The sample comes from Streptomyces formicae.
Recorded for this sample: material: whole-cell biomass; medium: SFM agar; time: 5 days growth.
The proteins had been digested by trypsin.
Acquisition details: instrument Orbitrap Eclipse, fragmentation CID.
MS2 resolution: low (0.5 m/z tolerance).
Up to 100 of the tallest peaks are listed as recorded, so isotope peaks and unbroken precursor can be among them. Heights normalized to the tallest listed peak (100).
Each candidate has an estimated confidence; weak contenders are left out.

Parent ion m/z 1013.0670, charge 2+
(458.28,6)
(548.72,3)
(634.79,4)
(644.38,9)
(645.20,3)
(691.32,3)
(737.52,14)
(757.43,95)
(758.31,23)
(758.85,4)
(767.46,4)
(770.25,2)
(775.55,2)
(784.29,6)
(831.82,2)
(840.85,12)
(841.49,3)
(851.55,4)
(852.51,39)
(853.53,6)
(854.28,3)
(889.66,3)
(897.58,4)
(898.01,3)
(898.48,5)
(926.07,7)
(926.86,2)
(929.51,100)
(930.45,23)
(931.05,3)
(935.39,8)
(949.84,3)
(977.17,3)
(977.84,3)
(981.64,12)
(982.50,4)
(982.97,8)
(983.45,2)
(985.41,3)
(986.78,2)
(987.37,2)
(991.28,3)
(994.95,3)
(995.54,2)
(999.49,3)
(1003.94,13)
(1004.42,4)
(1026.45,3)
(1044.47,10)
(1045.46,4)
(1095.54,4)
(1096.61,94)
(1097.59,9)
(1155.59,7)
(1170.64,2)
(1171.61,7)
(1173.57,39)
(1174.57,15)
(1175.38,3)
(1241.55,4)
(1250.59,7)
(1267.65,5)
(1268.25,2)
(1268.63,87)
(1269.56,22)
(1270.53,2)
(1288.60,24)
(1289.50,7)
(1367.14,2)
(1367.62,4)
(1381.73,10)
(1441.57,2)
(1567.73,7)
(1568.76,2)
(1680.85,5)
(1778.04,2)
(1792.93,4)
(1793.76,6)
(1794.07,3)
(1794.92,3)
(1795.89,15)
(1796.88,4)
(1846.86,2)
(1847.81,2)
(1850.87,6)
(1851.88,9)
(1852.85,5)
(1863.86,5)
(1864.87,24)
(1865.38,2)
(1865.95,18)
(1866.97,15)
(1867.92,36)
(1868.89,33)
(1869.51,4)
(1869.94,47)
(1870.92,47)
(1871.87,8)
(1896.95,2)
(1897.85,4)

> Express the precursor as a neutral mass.
2024.119 Da. Working: subtract the proton mass 1.00728 from the m/z, then multiply by 2.

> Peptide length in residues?
12 residues long.

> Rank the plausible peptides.
[+304.2071]-K[+304.2071]DEDGDIWLLGR
Reliability: 99%

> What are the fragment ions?
458.28 → y4
644.38 → y5 +W
757.43 → y6 +I
929.51 → y8 +GD
1044.47 → y9 +D
1173.57 → y10 +E
1288.60 → y11 +D
737.52 → b1 +[+304.2071]-K[+304.2071]
852.51 → b2 +D
981.64 → b3 +E
1096.61 → b4 +D
1268.63 → b6 +GD
1381.73 → b7 +I
1567.73 → b8 +W
1680.85 → b9 +L
840.85 → b9(2+)
1850.87 → b11 +LG
1026.45 → y9-H2O
1155.59 → y10-H2O
1250.59 → b6-H2O
1003.94 → prec-H2O(2+)
645.20 → y5 isotope
758.31 → y6 isotope
853.53 → b2 isotope
930.45 → y8 isotope
982.50 → b3 isotope
1045.46 → y9 isotope
1097.59 → b4 isotope
1174.57 → y10 isotope
1269.56 → b6 isotope
1289.50 → y11 isotope
1568.76 → b8 isotope

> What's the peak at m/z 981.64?
Ion b3 is the peak at m/z 981.64: the first 3 residues (KDE), charge 1+.

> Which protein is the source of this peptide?
Acetyl-coenzyme A synthetase (acsA, A0A291QD06), residues 505 to 516.